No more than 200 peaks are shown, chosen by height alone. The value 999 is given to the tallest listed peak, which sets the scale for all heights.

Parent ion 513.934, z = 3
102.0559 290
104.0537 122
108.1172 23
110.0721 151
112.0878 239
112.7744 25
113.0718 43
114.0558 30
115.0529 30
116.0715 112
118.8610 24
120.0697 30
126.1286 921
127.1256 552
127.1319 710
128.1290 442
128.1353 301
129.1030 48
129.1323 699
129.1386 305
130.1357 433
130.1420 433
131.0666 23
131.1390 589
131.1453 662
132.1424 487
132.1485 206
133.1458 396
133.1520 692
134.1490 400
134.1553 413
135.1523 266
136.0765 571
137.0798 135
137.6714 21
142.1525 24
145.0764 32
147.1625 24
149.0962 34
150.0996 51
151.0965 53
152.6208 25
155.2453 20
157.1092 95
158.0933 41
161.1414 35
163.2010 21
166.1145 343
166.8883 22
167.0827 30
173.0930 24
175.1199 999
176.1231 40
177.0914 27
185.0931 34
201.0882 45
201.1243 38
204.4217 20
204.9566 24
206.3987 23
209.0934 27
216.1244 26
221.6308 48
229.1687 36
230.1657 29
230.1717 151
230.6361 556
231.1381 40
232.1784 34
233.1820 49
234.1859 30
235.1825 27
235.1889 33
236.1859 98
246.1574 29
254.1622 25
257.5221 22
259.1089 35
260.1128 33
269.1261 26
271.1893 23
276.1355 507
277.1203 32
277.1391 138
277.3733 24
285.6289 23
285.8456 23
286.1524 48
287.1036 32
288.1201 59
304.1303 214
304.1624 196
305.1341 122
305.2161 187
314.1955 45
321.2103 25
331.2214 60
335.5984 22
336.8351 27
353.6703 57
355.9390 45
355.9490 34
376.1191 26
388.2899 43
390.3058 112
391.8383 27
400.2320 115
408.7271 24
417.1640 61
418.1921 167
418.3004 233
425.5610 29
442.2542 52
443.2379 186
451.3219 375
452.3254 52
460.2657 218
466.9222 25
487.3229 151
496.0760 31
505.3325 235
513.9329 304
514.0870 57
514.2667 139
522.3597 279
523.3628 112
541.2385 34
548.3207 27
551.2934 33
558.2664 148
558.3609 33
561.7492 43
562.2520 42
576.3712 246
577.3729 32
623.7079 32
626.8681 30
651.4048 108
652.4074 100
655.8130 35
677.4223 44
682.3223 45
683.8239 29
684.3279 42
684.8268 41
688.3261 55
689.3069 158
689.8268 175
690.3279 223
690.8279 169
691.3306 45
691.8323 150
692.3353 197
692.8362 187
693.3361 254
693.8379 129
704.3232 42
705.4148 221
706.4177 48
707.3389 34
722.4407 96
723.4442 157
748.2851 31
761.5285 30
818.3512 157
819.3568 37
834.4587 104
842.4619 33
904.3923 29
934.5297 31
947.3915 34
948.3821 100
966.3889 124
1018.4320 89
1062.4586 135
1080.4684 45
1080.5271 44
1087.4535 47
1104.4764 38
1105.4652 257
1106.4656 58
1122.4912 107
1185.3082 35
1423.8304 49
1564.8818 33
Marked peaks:
175.1199: y1+
331.2214: y2+
166.1145: y2++
460.2657: y3+
230.6361: y3++
353.6703: y5++
418.1921: y6++
1122.4912: y9+
561.7492: y9++
418.3004: b1+
505.3325: b2+
576.3712: b3+
705.4148: b4+
834.4587: b5+
1080.5271: b7+
157.1092: y1-H2O+
158.0933: y1-NH3+
314.1955: y2-NH3+
442.2542: y3-H2O+
443.2379: y3-NH3+
221.6308: y3-H2O++
558.2664: y4-NH3+
688.3261: y5-H2O+
689.3069: y5-NH3+
818.3512: y6-NH3+
947.3915: y7-NH3+
1018.4320: y8-NH3+
1104.4764: y9-H2O+
1105.4652: y9-NH3+
487.3229: b2-H2O+
558.3609: b3-H2O+
390.3058: a1+
677.4223: a4+
513.9329: p+++
173.0930: int. AE-CO
201.0882: int. AE
286.1524: int. ER
288.1201: int. SAE
376.1191: int. EMD
417.1640: int. SAEE
102.0559: E immonium
104.0537: M immonium
112.0878: R-NH3 immonium
305.2161: cleaved tag
126.1286: tag reporter
127.1256: tag reporter
127.1319: tag reporter
128.1290: tag reporter
128.1353: tag reporter
129.1323: tag reporter
129.1386: tag reporter
130.1357: tag reporter
130.1420: tag reporter
131.1390: tag reporter
131.1453: tag reporter
132.1424: tag reporter
132.1485: tag reporter
133.1458: tag reporter
133.1520: tag reporter
134.1490: tag reporter
134.1553: tag reporter
135.1523: tag reporter
176.1231: y1+ M+1
231.1381: y3++ M+1
514.2667: p+++ M+1
562.2520: y9++ M+1
577.3729: b3+ M+1
706.4177: b4+ M+1
819.3568: y6-NH3+ M+1
1106.4656: y9-NH3+ M+1
Best match: (+304.21)-LSAEEMDERR
Posterior probability: 0.99
Modified residues: a TMTpro tag on the N-terminus
Elemental formula: C56[13C]7H107N17[15N]2O23S
Calculated mass: 1538.7683 Da
Protein: Ras GTPase-activating-like protein IQGAP2 (Iqgap2, Q3UQ44)
Species: Mus musculus
Stretches of unproven order: M6-D7

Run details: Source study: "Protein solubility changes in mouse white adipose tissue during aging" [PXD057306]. The sample originates from Mus musculus. The sample: run type: fraction series; material: white adipose tissue; fraction: basic pH reverse phase fraction 12. For digestion, trypsin was used. Spectra were recorded on Q Exactive HF using HCD fragmentation.